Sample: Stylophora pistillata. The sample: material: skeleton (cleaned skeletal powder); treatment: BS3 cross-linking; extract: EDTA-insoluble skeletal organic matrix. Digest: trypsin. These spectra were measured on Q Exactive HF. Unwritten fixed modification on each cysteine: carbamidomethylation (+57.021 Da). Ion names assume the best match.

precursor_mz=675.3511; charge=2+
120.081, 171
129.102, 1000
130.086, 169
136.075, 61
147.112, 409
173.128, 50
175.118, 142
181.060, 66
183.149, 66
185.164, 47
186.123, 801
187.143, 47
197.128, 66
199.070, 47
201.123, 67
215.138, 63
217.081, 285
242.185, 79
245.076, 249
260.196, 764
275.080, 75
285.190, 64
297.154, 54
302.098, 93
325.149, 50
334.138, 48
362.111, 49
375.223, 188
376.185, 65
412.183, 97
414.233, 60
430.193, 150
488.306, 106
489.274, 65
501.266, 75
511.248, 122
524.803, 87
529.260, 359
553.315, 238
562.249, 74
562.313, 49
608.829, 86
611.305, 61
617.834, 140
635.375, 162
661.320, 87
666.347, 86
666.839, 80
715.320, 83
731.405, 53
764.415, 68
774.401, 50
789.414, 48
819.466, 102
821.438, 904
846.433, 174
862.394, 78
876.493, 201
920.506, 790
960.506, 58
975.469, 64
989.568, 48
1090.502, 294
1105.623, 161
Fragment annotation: 129.102 y1-H2O | 821.438 y7 | 186.123 GK internal | 920.506 y8 | 260.196 y2 | 147.112 y1 | 529.260 b5 | 1090.502 b10 | 217.081 a2 | 245.076 b2 | 553.315 y10(2+) | 375.223 y3 | 120.081 Imm-F | 130.086 y1-NH3 | 635.375 y5 | 1105.623 y10 | 430.193 b4 | 617.834 y11(2+) | 511.248 b5-H2O | 488.306 y4 | 412.183 b4-H2O | 302.098 b3 | 524.803 y9(2+) | 666.347 p-H2O(2+) | 608.829 y11-H2O(2+) | 715.320 b7 | 666.839 p-NH3(2+) | 242.185 y2-H2O | 862.394 b8 | 501.266 a5 | 764.415 y6 | 376.185 FLD internal | 975.469 b9 | 285.190 GKV internal | 414.233 EGKV internal | 334.138 GEF internal
Candidates, best first:
1) DEGKVGEFLDLK (very high)
PTMs: none | Error: +0.1 ppm | Bond coverage: 11 of 11 | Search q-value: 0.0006 | From protein: Uncharacterized protein (AWC38_SpisGene4534, A0A2B4SQ90) | Protein positions: 210-221 | Organism: Stylophora pistillata | Termini: one end was not made by the enzyme | Order not shown by the fragments: none